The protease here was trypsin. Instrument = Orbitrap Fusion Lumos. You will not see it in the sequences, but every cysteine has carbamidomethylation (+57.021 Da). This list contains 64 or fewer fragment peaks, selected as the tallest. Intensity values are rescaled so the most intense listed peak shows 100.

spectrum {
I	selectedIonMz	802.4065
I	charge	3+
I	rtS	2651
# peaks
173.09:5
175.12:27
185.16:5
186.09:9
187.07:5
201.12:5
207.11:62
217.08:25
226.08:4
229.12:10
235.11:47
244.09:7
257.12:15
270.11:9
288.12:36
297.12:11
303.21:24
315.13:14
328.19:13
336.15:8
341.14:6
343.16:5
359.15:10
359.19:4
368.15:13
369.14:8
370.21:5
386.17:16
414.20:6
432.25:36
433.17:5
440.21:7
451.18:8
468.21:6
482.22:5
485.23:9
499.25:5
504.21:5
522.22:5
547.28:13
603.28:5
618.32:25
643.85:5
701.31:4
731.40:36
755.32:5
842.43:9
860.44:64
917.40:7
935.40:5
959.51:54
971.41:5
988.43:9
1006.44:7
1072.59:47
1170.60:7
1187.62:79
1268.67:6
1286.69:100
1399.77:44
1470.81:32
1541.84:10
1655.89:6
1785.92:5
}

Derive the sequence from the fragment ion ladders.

Precursor m/z = 802.4065, charge = 3+, neutral mass = 2404.198 Da.

Here is the y series, read from the C-terminus and starting from water plus a proton (19.018):
y1 175.12: +156.10 = R
y2 303.21: +128.09 = K
y3 432.25: +129.04 = E
y4 547.28: +115.03 = D
y5 618.32: +71.04 = A
y6 731.40: +113.08 = L/I
y7 860.44: +129.04 = E
y8 959.51: +99.07 = V
y9 1072.59: +113.08 = L/I
y10 1187.62: +115.03 = D
y11 1286.69: +99.07 = V
y12 1399.77: +113.08 = L/I
y13 1470.81: +71.04 = A
y14 1541.84: +71.03 = A
y15 1655.89: +114.05 = N
Gap between the last y ion and the whole peptide (MH+): 749.31 = an unresolved gap

For the b series, read from the N-terminus and start from a proton (1.007):
b2 235.11: +234.10 = a gap, perhaps A + Y, or F + S, or H + P
b3 336.15: +101.04 = T
b4 451.18: +115.03 = D
b5 522.22: +71.04 = A
b ion 935.40: +413.18 = an unresolved gap
b ion 1006.44: +71.04 = A

Across the two ladders, b 522.22 to the complement of y 1655.89: 228.10 = a gap, perhaps D + L/I, or E + V, or M + P, or N + N

The steps fix (234.10 Da)TDA(228.10 Da)NAALVDLVELADEKR, where a mass stands for residues that they leave open. Read L as L or I.

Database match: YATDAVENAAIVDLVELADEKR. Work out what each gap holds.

234.10 = YA (calculated 234.100)
228.10 = VE (calculated 228.111)
The whole peptide comes to 2404.212 Da, against 2404.198 measured.

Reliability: 99%
What each peak is: int. AT = 173.09, y1 = 175.12, int. NA = 186.09, int. DA = 187.07, int. VE-CO = 201.12, a2 = 207.11, int. TD = 217.08, int. EN-H2O = 226.08, int. VE = 229.12, b2 = 235.11, int. EN = 244.09, int. NAA = 257.12, int. ATD-H2O = 270.11, int. ATD = 288.12, int. ENA-H2O = 297.12, y2 = 303.21, int. ENA = 315.13, int. IVD = 328.19, b3 = 336.15, int. VEN = 343.16, int. ATDA = 359.15, int. NAAI = 370.21, int. ENAA = 386.17, int. AVEN = 414.20, y3 = 432.25, b4-H2O = 433.17, b4 = 451.18, b5-H2O = 504.21, b5 = 522.22, y4 = 547.28, b6-H2O = 603.28, y5 = 618.32, y11++ = 643.85, y6 = 731.40, y7-H2O = 842.43, y7 = 860.44, b9-H2O = 917.40, b9 = 935.40, y8 = 959.51, b10-H2O = 988.43, b10 = 1006.44, y9 = 1072.59, y10-NH3 = 1170.60, y10 = 1187.62, y11-H2O = 1268.67, y11 = 1286.69, y12 = 1399.77, y13 = 1470.81, y14 = 1541.84, y15 = 1655.89